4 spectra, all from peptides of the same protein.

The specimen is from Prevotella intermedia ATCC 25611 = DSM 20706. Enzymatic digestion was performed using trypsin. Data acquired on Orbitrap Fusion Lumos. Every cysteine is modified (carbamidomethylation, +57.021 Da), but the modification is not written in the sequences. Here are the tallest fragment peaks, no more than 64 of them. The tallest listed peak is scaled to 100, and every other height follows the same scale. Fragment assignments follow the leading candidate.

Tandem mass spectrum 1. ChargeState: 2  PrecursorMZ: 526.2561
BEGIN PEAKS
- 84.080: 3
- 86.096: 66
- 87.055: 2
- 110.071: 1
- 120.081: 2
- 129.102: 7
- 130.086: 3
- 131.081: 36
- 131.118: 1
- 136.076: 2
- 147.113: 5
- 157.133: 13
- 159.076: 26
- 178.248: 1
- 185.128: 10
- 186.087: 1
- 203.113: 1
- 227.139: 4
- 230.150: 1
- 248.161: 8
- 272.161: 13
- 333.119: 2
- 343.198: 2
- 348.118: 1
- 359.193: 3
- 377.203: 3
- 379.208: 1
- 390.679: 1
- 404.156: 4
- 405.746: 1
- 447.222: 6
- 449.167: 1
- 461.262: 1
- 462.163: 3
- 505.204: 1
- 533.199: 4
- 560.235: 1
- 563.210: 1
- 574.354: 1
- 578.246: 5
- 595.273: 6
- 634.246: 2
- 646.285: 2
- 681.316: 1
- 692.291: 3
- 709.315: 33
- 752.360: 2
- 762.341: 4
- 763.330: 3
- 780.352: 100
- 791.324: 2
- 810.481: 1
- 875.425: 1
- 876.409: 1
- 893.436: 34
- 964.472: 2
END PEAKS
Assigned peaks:
147.113  y1+
248.161  y2+
377.203  y3+
595.273  y4+
709.315  y5+
780.352  y6+
390.679  y6++
893.436  y7+
447.222  y7++
964.472  y8+
159.076  b2+
272.161  b3+
343.198  b4+
129.102  y1-H2O+
130.086  y1-NH3+
230.150  y2-H2O+
359.193  y3-H2O+
578.246  y4-NH3+
692.291  y5-NH3+
762.341  y6-H2O+
763.330  y6-NH3+
875.425  y7-H2O+
876.409  y7-NH3+
131.081  a2+
157.133  AI-CO internal
185.128  AI internal
186.087  AN internal
333.119  NW(+31.99) internal
348.118  W(+31.99)E internal
404.156  ANW(+31.99) internal
449.167  W(+31.99)ET internal
462.163  NW(+31.99)E internal
533.199  ANW(+31.99)E internal
563.210  NW(+31.99)ET internal
84.080  imm(K-NH3)
86.096  imm(L/I)
87.055  imm(N)
Rank 1: SAIANW(+31.99)ETK, probability 0.90

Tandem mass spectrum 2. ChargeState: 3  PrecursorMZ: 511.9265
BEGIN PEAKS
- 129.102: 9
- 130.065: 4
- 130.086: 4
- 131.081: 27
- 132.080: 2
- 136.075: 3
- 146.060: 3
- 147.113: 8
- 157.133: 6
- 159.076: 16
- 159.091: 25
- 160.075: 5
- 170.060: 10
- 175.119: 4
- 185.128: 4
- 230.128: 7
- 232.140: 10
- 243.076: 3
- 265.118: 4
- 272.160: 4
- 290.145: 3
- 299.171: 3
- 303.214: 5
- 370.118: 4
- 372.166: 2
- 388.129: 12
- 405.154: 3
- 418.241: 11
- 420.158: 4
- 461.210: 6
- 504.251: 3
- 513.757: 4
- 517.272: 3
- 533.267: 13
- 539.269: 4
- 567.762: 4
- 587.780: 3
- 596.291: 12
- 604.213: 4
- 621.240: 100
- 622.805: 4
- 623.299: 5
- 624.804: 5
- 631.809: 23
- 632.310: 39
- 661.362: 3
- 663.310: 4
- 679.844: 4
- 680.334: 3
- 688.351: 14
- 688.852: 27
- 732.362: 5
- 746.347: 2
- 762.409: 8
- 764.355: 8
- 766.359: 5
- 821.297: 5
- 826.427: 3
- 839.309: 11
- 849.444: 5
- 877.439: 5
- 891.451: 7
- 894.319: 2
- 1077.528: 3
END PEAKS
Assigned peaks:
147.113  y1+
303.214  y2+
418.241  y3+
533.267  y4+
661.362  y5+
762.409  y6+
891.451  y7+
1077.528  y8+
539.269  y8++
596.291  y9++
631.809  y10++
688.351  y11++
159.076  b2+
272.160  b3+
129.102  y1-H2O+
130.086  y1-NH3+
587.780  y9-NH3++
622.805  y10-H2O++
623.299  y10-NH3++
679.844  y11-NH3++
131.081  a2+
299.171  IAN internal
372.166  ANW internal
159.091  imm(W)
Rank 1: SAIANWETKN(+0.98)DRK, probability 0.99

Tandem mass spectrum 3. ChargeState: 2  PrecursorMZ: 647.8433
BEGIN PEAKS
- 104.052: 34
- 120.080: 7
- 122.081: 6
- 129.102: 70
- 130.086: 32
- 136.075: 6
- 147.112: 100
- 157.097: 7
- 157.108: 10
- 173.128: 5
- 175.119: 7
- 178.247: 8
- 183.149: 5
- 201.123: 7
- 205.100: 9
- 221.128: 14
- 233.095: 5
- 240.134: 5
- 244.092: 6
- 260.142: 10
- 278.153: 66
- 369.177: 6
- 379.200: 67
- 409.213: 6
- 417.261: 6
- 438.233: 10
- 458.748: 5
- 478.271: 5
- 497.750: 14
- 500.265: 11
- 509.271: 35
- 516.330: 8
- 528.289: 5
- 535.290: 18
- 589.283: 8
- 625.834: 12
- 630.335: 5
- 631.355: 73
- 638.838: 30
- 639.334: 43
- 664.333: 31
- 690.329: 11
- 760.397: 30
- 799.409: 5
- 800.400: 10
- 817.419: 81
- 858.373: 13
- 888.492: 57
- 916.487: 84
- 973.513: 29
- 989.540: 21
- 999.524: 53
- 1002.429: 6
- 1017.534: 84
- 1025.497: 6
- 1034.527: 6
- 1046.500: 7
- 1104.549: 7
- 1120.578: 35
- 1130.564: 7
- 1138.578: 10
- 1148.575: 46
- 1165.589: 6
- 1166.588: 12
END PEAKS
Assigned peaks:
147.112  y1+
278.153  y2+
379.200  y3+
478.271  y4+
535.290  y5+
664.333  y6+
1025.497  y9+
1138.578  y10+
417.261  b3+
516.330  b4+
631.355  b5+
760.397  b6+
817.419  b7+
409.213  b7++
916.487  b8+
458.748  b8++
1017.534  b9+
509.271  b9++
1148.575  b10+
129.102  y1-H2O+
130.086  y1-NH3+
260.142  y2-H2O+
1120.578  y10-H2O+
799.409  b7-H2O+
800.400  b7-NH3+
999.524  b9-H2O+
500.265  b9-H2O++
1130.564  b10-H2O+
888.492  a8+
989.540  a9+
638.838  p-H2O++
639.334  p-NH3++
157.097  GV internal
173.128  VT-CO internal
201.123  VT internal
205.100  TM-CO internal
233.095  TM internal
104.052  imm(M)
120.080  imm(F)
Rank 1: RIFVDEGVTMK, probability 0.99

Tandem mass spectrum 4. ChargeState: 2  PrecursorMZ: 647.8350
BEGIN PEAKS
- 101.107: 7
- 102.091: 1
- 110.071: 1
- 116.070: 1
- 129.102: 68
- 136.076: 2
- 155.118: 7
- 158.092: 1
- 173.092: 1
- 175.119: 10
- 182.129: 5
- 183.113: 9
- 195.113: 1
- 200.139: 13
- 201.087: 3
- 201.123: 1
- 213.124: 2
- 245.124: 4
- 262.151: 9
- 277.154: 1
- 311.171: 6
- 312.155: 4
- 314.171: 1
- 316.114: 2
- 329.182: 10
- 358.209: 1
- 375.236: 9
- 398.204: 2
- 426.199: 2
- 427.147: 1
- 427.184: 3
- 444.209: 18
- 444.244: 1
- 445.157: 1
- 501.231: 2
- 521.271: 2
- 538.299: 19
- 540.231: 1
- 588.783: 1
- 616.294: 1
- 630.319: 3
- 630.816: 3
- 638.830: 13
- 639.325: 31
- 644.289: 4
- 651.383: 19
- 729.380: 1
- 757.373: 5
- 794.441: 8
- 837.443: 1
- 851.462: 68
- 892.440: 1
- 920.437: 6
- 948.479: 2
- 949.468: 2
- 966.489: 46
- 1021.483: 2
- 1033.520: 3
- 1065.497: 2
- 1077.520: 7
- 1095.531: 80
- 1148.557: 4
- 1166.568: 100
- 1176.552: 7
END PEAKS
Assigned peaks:
175.119  y1+
262.151  y2+
375.236  y3+
538.299  y4+
651.383  y5+
794.441  y6+
851.462  y7+
966.489  y8+
1095.531  y9+
1166.568  y10+
200.139  b2+
329.182  b3+
444.209  b4+
501.231  b5+
644.289  b6+
757.373  b7+
920.437  b8+
1033.520  b9+
158.092  y1-NH3+
245.124  y2-NH3+
358.209  y3-NH3+
521.271  y4-NH3+
948.479  y8-H2O+
949.468  y8-NH3+
1077.520  y9-H2O+
1148.557  y10-H2O+
182.129  b2-H2O+
183.113  b2-NH3+
311.171  b3-H2O+
312.155  b3-NH3+
426.199  b4-H2O+
427.184  b4-NH3+
101.107  a1+
616.294  a6+
729.380  a7+
892.440  a8+
638.830  p-H2O++
639.325  p-NH3++
173.092  AE-CO internal
201.087  AE internal
201.123  IS internal
277.154  LY internal
314.171  GE(+14.02)L internal
316.114  AED internal
445.157  EDGE(+14.02) internal
136.076  imm(Y)
Rank 1: KAEDGE(+14.02)LYISR, probability 0.90

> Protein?
Large ribosomal subunit protein uL22 (rplV, A0A0H5B632).

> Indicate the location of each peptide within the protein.
SAIANWETK (70-78), SAIANWETKNDRK (70-82), KAEDGELYISR (82-92), RIFVDEGVTMK (92-102).

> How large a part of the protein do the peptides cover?
24%, that is 33 of 136 residues.